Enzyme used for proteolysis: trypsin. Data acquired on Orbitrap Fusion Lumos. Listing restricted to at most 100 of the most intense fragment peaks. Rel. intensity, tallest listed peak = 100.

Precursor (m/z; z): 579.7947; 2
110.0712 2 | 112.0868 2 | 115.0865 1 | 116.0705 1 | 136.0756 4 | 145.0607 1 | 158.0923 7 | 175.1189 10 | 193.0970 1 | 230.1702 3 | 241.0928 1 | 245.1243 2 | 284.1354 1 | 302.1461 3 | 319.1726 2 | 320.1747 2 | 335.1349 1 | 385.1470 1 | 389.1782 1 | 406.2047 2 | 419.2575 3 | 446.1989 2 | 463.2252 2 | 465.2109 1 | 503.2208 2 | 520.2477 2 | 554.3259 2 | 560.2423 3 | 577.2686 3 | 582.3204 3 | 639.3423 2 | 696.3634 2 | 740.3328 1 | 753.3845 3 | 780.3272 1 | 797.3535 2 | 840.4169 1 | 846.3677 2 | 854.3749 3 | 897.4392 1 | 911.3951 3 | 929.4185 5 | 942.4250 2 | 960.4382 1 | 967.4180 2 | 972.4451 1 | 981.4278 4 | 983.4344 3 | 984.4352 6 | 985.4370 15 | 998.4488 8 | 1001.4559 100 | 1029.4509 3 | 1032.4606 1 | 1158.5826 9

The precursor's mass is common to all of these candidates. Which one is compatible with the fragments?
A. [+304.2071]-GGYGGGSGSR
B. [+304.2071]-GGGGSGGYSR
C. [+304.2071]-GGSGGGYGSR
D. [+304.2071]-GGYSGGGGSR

Answer: A

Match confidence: very strong, 99%
Annotation:
immonium R-NH3 112.0868
immonium Y 136.0756
y1-NH3 158.0923
y1 175.1189
y2-NH3 245.1243
y3-NH3 302.1461
y3 319.1726
internal-GYGG 335.1349
y4-NH3 389.1782
y4 406.2047
b2 419.2575
y5-NH3 446.1989
y5 463.2252
y6-NH3 503.2208
y6 520.2477
a3 554.3259
y7-NH3 560.2423
y7 577.2686
b3 582.3204
b4 639.3423
b5 696.3634
y8 740.3328
b6 753.3845
y9-NH3 780.3272
y9 797.3535
b7 840.4169
b8 897.4392
prec 1158.5826